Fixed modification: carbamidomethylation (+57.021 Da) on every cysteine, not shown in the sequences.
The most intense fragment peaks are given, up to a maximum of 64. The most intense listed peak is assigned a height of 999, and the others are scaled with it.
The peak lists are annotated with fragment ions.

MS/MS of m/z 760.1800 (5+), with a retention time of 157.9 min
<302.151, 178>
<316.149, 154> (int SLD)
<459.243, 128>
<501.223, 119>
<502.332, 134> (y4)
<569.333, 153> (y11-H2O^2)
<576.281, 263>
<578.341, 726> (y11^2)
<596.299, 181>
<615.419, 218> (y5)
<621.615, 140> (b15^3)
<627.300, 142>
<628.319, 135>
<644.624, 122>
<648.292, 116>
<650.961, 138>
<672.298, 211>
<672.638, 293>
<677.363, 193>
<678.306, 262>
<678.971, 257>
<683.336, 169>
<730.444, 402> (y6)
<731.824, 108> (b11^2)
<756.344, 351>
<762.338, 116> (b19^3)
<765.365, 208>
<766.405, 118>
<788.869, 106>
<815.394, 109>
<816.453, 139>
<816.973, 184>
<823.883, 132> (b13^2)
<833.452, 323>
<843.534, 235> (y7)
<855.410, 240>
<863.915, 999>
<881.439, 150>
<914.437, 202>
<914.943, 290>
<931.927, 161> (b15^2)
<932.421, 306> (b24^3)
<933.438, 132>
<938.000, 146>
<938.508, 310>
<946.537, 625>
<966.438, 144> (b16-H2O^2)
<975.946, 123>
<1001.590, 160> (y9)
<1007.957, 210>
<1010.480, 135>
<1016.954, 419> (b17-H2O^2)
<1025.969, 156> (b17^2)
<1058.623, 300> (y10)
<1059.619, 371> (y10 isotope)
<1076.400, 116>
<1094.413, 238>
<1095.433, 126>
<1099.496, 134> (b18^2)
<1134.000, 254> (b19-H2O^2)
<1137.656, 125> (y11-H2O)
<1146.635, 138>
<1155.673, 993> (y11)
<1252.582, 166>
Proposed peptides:
1. FCHEPCRPLHQLATDSTFSLDQPGGTLDLTLIR picked at isotope +1 (probable)
Source protein: Transcription intermediary factor 1-beta (TRIM28, Q13263)
Residues: 712-744
Organism: Homo sapiens
Observed mass: 3795.864 Da (M+1 peak)
Order not fixed by the main ion series: F1-Q11, L12-A13, T14-D15, S16-T17, L20-Q22, G25-T26, T30-R33

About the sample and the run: The origin of the sample is Homo sapiens. Experimental condition: material: cultured cells; medium: RPMI 1640 with 10% fetal calf serum. The data were collected using HCD fragmentation.